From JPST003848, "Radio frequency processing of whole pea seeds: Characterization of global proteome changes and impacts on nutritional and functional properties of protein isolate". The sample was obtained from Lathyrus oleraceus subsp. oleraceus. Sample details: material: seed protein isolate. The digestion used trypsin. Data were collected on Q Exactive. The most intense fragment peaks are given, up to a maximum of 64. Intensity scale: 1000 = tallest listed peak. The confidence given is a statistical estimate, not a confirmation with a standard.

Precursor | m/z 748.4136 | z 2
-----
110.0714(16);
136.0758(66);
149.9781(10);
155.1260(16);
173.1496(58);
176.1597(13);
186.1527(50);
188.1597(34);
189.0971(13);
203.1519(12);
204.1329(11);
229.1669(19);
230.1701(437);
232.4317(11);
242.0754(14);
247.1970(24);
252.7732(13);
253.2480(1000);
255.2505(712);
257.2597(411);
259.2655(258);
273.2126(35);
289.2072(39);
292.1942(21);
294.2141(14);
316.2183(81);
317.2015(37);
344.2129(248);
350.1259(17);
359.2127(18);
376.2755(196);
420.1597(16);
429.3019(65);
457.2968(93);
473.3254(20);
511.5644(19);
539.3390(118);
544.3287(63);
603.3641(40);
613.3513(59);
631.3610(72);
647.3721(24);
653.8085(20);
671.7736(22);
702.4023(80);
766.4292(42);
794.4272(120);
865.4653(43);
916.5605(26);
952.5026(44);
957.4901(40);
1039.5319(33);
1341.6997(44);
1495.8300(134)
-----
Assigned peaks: 376.2755 (y1 +K[TMT6plex]), 539.3390 (y2 +Y), 702.4023 (y3 +Y), 865.4653 (y4 +Y), 952.5026 (y5 +S), 1039.5319 (y6 +S), 344.2129 (b1 +[TMT6plex]-N), 457.2968 (b2 +L), 544.3287 (b3 +S), 631.3610 (b4 +S), 794.4272 (b5 +Y), 957.4901 (b6 +Y), 613.3513 (b4-H2O), 316.2183 (a1), 429.3019 (a2), 603.3641 (a4), 766.4292 (a5), 136.0758 (imm(Y)), 230.1701 (whole tag)
Sequence: [TMT6plex]-NLSSYYYK[TMT6plex] [0.99]
Modifications: a TMT 6/10/11-plex tag on the N-terminus and a TMT 6/10/11-plex tag on K8
Molecular formula: C65[13C]8H108N12[15N]2O19
Calculated mass: 1494.8124 Da
Mass error: +0.1 ppm
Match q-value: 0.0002
Protein match: 26S proteasome non-ATPase regulatory subunit 2 homolog (KIW84_073756, A0A9D4VQC8)
Taxon: Pisum sativum
Neutral mass: 1494.813 Da